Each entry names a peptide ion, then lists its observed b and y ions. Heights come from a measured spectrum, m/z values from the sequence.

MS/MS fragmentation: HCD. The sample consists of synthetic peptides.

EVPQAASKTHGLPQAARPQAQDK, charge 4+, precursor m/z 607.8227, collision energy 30
  147.113,380 "y1"
  229.118,1165 "b2"
  539.953,301 "y15³⁺"
  605.320,1522 "y11²⁺"
  611.662,603 "y17³⁺"
  635.341,776 "y18³⁺"
  659.020,3376 "y19³⁺"
  690.373,965 "y13²⁺"
  701.707,1394 "y20³⁺"
  734.058,10000 "y21³⁺"
  758.903,387 "y14²⁺"
  809.426,375 "y15²⁺"
  916.990,288 "y17²⁺"
  988.027,441 "y19²⁺"

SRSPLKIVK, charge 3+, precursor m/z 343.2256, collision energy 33
  147.113,5513 "y1"
  166.090,329 "b3²⁺"
  214.616,124 "b4²⁺"
  244.140,2406 "b2"
  246.181,3789 "y2"
  331.172,10000 "b3"
  335.206,266 "b6²⁺"
  359.265,1633 "y3"
  391.748,1504 "b7²⁺"
  428.225,397 "b4"
  441.282,172 "b8²⁺"
  487.360,1242 "y4"
  541.309,4163 "b5"
  600.444,140 "y5"
  669.404,2773 "b6"
  782.488,174 "b7"

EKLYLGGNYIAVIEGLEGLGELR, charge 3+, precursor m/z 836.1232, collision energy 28
  175.119,908 "y1"
  288.203,1948 "y2"
  417.246,1389 "y3"
  474.267,5391 "y4"
  576.308,681 "b10²⁺"
  587.351,1631 "y5"
  593.327,696 "y11²⁺"
  611.827,2185 "b11²⁺"
  644.373,10000 "y6"
  647.376,1863 "b5"
  661.361,2566 "b12²⁺"
  704.398,590 "b6"
  717.903,997 "b13²⁺"
  773.415,6060 "y7"
  782.424,1003 "b14²⁺"
  810.935,2216 "b15²⁺"
  867.477,738 "b16²⁺"
  886.499,2205 "y8"
  943.521,9932 "y9"
  960.509,685 "b18²⁺"
  1038.526,1654 "b9"
  1045.562,651 "b20²⁺"
  1072.563,7134 "y10"
  1151.609,1246 "b10"
  1185.647,4453 "y11"
  1222.647,2568 "b11"
  1284.716,901 "y12"
  1321.715,4055 "b12"
  1355.753,1500 "y13"
  1434.799,731 "b13"

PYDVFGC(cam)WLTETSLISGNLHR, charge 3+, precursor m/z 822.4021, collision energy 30
  175.119,1987 "y1"
  261.123,1331 "b2"
  312.178,1171 "y2"
  342.183,1017 "y6²⁺"
  376.150,5005 "b3"
  398.725,898 "y7²⁺"
  425.262,582 "y3"
  455.267,350 "y8²⁺"
  475.219,2964 "b4"
  498.783,287 "y9²⁺"
  549.307,452 "y10²⁺"
  596.326,3867 "y5"
  613.828,353 "y11²⁺"
  622.287,1619 "b5"
  679.309,359 "b6"
  683.358,10000 "y6"
  720.894,312 "y13²⁺"
  796.442,7373 "y7"
  839.339,1720 "b7"
  893.949,348 "y15²⁺"
  909.526,2441 "y8"
  922.460,1249 "y16²⁺"
  995.994,1037 "y17²⁺"
  996.559,3684 "y9"
  1025.419,1396 "b8"
  1045.528,341 "y18²⁺"
  1097.606,2502 "y10"
  1103.042,964 "y19²⁺"
  1138.503,1180 "b9"
  1184.573,524 "y20²⁺"
  1226.649,1263 "y11"
  1239.550,418 "b10"
  1327.696,2524 "y12"
  1440.781,753 "y13"

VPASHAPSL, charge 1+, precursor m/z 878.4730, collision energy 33
  316.187,1592 "y3"
  492.257,3872 "b5"
  524.283,1134 "y5"
  563.294,10000 "b6"

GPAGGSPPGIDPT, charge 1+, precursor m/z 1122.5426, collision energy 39
  155.081,6177 "b2"
  217.118,4717 "y2"
  226.119,1843 "b3"
  283.140,1774 "b4"
  332.145,2013 "y3"
  340.162,884 "b5"
  427.194,947 "b6"
  524.246,684 "b7"
  599.304,3904 "y6"
  621.299,242 "b8"
  678.321,660 "b9"
  696.356,10000 "y7"
  791.405,407 "b10"
  906.432,98 "b11"

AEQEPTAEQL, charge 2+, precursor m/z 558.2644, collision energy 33
  132.102,8105 "y1"
  201.087,10000 "b2"
  260.160,3162 "y2"
  329.146,8022 "b3"
  458.188,5947 "b4"
  656.289,3787 "b6"
  658.341,5049 "y6"
  727.326,4785 "b7"
  856.368,2040 "b8"